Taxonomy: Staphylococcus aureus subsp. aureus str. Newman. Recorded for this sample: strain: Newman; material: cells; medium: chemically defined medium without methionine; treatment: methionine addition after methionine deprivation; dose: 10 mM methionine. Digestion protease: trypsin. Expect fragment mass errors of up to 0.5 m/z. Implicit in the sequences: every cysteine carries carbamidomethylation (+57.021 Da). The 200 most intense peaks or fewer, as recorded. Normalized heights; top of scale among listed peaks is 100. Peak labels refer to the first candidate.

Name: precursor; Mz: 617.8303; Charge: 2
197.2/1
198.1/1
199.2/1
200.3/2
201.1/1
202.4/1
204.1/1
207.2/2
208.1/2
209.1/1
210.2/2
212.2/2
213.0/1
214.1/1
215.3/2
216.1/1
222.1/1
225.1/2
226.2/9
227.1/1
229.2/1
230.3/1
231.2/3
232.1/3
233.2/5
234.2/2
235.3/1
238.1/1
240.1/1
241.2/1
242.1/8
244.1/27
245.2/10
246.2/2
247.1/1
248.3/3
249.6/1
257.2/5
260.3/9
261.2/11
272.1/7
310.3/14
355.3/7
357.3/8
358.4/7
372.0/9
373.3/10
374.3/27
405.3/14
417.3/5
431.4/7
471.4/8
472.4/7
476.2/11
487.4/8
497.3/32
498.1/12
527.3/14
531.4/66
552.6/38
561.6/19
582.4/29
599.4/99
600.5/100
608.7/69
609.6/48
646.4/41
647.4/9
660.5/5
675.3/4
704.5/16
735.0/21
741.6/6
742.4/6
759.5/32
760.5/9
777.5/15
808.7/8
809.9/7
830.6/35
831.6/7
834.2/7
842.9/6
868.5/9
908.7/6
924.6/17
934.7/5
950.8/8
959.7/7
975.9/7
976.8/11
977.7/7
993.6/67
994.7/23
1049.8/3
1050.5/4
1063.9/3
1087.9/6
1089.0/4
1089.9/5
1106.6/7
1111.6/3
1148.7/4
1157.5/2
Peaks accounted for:
* 417.3 = y3 +NRK
* 531.4 = y4 +N
* 646.4 = y5 +D
* 759.5 = y6 +I
* 830.6 = y7 +A
* 993.6 = y8 +Y
* 497.3 = y8 2+
* 561.6 = y9 2+ +Q
* 242.1 = b2 +IQ
* 405.3 = b3 +Y
* 704.5 = b6 +AID
* 608.7 = precursor-H2O 2+
* 647.4 = y5 iso1
* 760.5 = y6 iso1
* 831.6 = y7 iso1
* 994.7 = y8 iso1
Proposed peptide: IQYAIDNNRK
Probability correct: 99%
Lower-ranked matches: n/a
Chemical formula: C53H87N17O17
Calculated monoisotopic mass: 1233.6466 Da
Error: -0.4 ppm
Intensity explained: 36%
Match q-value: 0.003
Taxon: Staphylococcus aureus
Observed mass: 1233.646 Da
Cleavage: one end was not made by the enzyme
Order not shown by the fragments: N8-K10